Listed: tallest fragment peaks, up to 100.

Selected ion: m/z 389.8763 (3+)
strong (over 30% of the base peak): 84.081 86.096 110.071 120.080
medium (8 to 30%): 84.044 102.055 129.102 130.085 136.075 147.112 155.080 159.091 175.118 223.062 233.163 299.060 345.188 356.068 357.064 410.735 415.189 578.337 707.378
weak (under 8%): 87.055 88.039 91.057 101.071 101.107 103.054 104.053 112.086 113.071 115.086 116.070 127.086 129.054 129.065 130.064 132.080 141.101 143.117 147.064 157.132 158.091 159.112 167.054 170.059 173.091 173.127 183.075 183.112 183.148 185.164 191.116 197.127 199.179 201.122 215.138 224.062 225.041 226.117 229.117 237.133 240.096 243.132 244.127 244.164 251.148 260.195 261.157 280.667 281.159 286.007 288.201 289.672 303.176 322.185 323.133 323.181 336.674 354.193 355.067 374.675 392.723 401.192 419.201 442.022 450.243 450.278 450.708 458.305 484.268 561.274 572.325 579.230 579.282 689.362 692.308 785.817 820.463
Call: EAFLEQFRK (prob. 0.99)
PTMs: none; Elemental formula: C54H82N14O15; Matched intensity: 61%
Fragment annotation: 86.096 (Imm-L/I), 120.080 (Imm-F), 84.081 (Imm-K-NH3), 129.102 (y1-H2O), 84.044 (Imm-E-H2O), 707.378 (y5), 410.735 (y6++), 147.112 (y1), 233.163 (FL-CO internal), 578.337 (y4), 102.055 (a1), 130.085 (y1-NH3), 345.188 (y5-H2O++), 215.138 (LE-CO internal), 183.075 (b2-H2O), 450.278 (y3), 354.193 (y5++), 484.268 (y7++), 820.463 (y6), 261.157 (FL internal), 173.091 (a2), 281.159 (y4-NH3++), 243.132 (LE internal), 101.071 (Imm-Q), 112.086 (Imm-R-NH3), 561.274 (EQFR internal), 101.107 (Imm-K), 289.672 (y4++), 323.181 (y7+++), 689.362 (y5-H2O)

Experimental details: The material is from Sparus aurata. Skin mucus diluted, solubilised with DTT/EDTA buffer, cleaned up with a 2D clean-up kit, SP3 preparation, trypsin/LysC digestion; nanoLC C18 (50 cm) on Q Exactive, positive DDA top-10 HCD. Sample conditions: material: skin mucus; treatment: repeated net-handling. Enzyme used for proteolysis: trypsin. Data were collected on Q Exactive.